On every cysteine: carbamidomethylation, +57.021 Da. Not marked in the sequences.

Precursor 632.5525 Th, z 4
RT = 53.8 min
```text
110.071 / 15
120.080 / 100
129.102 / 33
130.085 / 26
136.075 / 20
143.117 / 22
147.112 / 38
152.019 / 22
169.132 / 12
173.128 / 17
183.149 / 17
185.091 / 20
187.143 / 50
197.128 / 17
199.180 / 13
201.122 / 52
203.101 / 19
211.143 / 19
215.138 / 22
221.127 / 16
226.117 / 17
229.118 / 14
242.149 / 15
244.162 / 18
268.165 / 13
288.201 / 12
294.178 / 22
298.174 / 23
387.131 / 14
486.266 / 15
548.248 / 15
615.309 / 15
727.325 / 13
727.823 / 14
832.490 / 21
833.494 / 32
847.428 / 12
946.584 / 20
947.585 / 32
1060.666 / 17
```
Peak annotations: 147.112: y1 +K | 294.178: y2 +F | 197.128: y3^2 +V | 727.325: y12^2 | 129.102: y1-H2O | 130.085: y1-NH3 | 143.117: a2 | 242.149: int GAL | 387.131: int PCE | 120.080: immonium F | 727.823: y12^2 M+1
Ranking:
- VADGMVFGALLPCEECSGQLVFK (0.60)
- anything else (0.40)
Measured neutral mass: 2526.181 Da

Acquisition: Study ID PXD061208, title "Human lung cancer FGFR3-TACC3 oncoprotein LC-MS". Species of origin: Homo sapiens. Proteolytic enzyme: trypsin. Mass spectrometer: Orbitrap Exploris 480. Fragmentation method: HCD.